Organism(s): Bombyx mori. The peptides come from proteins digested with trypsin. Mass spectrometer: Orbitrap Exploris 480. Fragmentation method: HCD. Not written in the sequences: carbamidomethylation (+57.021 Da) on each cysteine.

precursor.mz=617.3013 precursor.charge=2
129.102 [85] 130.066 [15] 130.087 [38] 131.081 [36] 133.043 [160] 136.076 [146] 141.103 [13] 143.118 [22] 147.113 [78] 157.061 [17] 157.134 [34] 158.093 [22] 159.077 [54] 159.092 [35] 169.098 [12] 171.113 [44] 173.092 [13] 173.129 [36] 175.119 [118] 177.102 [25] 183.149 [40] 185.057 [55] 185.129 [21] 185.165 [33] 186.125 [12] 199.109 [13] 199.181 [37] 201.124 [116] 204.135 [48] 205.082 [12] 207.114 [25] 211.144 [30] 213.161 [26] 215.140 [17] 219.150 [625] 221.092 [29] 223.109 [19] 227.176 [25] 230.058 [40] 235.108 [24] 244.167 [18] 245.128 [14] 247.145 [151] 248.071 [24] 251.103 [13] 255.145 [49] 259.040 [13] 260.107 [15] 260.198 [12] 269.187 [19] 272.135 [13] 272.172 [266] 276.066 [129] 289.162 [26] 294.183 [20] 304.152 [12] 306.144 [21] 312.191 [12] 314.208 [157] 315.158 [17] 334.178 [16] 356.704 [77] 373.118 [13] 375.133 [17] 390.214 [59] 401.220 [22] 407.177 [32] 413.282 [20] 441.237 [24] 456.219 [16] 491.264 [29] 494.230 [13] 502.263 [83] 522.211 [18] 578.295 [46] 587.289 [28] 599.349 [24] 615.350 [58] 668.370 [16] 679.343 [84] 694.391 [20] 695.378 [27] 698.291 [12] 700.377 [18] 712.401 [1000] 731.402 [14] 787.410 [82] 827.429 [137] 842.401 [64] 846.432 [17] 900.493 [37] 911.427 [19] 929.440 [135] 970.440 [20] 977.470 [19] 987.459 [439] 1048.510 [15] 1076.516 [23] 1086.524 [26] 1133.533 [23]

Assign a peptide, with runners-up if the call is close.
FVCDPLTEPR
ID confidence: 0.99

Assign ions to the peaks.
712.401  y6
219.150  a2
987.459  y8
272.172  y2
133.043  immonium C(cam)
247.145  b2
827.429  y7
276.066  int. CD
175.119  y1
502.263  y4
356.704  y6^2+
615.350  y5
255.145  y2-NH3
183.149  int. PL-CO
407.177  b3
211.144  int. PL
695.378  y6-NH3
1086.524  y9
441.237  int. PLTE
248.071  int. CD-CO
401.220  y3
158.093  y1-NH3
694.391  y6-H2O
970.440  y8-NH3
294.183  int. PLT-H2O
215.140  int. LT
375.133  int. VCD
260.107  int. VC
373.118  int. CDP
494.230  y8^2+
312.191  int. PLT
Likely interfering peptide: TGFSYTSTWGK (2+), giving y1 147.113, b2 159.077, y2 204.135, b3 306.144, y3 390.214, y4 491.264, y5 578.295, y6 679.343, y7 842.401, y8 929.440, y10 1133.533